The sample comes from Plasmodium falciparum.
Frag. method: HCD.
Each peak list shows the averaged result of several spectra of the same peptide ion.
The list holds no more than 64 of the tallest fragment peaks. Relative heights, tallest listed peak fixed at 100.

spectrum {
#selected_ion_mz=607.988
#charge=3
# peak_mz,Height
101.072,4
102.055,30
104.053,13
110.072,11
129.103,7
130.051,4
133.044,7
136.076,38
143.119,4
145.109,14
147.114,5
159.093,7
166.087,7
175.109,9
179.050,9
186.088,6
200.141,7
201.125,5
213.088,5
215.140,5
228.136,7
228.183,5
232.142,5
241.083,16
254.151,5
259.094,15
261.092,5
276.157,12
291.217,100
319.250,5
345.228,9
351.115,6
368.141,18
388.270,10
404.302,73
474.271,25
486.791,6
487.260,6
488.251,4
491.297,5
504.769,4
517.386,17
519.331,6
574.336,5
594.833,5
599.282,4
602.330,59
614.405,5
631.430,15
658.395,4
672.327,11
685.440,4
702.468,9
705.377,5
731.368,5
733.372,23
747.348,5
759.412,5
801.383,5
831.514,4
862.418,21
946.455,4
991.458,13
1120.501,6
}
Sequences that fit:
  (itraq4)-SIEQMEEEANLIK(itraq4) | 99%
Mods: an iTRAQ 4-plex tag on the N-terminus and an iTRAQ 4-plex tag on K13; Formula: C72[13C]6H132N18[15N]2O27S; Backbone bonds with an ion: 12 of 12; Order taken from the database: none
Labelled peaks:
ion	m/z
y1	291.217
y2	404.302
y3	517.386
y4	631.430
y5	702.468
y6	831.514
b1	232.142
b2	345.228
b3	474.271
b4	602.330
b5	733.372
b6	862.418
b7	991.458
b8	1120.501
y4-NH3	614.405
y5-NH3	685.440
a4	574.336
a5	705.377
internal AN	186.088
internal NL-CO	200.141
internal NL	228.136
internal EE-H2O	241.083
internal EE	259.094
internal ME	261.092
immonium Q	101.072
immonium E	102.055
immonium M	104.053
intact tag	145.109